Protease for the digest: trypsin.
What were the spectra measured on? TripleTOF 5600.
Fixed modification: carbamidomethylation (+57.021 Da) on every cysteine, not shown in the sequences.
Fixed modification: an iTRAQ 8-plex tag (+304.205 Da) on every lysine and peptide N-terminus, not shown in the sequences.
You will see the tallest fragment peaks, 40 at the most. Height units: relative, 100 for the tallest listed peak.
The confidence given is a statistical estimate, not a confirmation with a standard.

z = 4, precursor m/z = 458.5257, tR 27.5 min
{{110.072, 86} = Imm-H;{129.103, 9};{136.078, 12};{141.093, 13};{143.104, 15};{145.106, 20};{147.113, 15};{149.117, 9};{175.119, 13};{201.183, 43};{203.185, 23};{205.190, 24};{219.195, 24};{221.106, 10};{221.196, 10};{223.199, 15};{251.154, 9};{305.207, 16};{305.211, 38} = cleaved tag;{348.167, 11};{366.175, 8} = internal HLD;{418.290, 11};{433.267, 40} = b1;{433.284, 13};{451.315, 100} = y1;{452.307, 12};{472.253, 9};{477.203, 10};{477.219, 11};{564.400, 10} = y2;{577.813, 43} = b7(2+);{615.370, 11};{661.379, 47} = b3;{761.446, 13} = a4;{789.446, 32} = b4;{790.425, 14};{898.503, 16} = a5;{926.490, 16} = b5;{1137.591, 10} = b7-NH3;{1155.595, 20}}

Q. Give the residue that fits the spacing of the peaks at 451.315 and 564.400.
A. Observed difference: 113.085. Matching residue: leucine or isoleucine (L/I). Residue mass: 113.084.

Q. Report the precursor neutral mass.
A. 1830.074 Da, the result of (m/z minus 1.00728) times 4.

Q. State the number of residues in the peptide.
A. It has 10 residues.

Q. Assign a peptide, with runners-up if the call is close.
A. QLDQHLDLLK
Probability: 99%
Alternatives: none